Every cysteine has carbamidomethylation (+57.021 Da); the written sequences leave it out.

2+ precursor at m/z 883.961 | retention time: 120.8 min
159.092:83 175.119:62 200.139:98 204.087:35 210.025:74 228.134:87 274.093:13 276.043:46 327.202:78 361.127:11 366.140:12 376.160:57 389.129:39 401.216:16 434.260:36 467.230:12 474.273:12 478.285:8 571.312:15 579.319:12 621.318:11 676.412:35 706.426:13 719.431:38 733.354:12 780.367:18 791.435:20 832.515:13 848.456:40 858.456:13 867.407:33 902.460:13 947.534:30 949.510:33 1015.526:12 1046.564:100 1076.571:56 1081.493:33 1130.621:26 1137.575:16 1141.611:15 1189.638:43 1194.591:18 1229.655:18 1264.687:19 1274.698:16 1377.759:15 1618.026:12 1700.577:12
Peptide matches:
* NIVFVIDVSGSM[Oxidation]WGVK [0.90]
Monoisotopic mass: 1765.9073 Da
Order taken from the database: N1-I2, D7-V8, G10-K16
Marked peaks:
780.367	y7
867.407	y8
1081.493	y10
1194.591	y11
228.134	b2
327.202	b3
474.273	b4
1229.655	y12-CH4SO
200.139	a2
159.092	imm. W

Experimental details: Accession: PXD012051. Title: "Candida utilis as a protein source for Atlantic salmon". Taxonomy: Salmo salar. Sample details: material: blood plasma. Protein cleavage by trypsin. The experiment used Q Exactive as its mass spectrometer.